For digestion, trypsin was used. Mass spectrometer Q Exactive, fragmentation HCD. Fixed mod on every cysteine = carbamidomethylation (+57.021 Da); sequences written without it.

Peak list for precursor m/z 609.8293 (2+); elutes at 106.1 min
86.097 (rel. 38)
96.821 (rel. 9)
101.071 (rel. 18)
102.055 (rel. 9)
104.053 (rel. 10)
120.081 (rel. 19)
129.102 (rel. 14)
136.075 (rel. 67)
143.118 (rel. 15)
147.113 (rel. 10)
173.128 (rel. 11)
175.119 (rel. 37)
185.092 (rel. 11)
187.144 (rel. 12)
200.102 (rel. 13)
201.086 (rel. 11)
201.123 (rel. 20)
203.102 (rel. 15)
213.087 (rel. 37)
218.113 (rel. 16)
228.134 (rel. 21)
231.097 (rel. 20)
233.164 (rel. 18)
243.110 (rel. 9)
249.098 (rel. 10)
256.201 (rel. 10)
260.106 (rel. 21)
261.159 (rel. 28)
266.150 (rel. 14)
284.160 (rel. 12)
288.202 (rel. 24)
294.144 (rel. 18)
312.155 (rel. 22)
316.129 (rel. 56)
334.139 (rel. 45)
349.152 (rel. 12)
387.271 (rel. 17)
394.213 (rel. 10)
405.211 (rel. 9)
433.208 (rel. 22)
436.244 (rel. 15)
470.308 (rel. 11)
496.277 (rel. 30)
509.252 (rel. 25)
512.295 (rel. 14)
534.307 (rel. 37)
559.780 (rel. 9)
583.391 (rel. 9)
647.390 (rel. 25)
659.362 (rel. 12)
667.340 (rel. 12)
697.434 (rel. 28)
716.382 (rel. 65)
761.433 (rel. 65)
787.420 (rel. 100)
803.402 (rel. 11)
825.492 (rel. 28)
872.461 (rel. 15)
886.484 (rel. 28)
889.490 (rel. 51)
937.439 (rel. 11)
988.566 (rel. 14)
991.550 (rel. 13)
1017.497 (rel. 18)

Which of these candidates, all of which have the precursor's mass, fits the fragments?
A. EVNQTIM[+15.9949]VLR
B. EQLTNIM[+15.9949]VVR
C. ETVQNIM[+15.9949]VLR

Select C (ETVQNIM[+15.9949]VLR).

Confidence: confident
Fragment assignments: Imm-L/I (86.10); Imm-Q (101.07); a1 (102.06); Imm-M (104.05); y1 (175.12); a2 (203.10); b2-18 (213.09); b2 (231.10); y2 (288.20); b3-18 (312.16); y3 (387.27); y4-64 (470.31); y4 (534.31); y5-64 (583.39); y5 (647.39); b6-18 (667.34); y6-64 (697.43); y6 (761.43); y7-64 (825.49); y7-17 (872.46); y7 (889.49); y8 (988.57)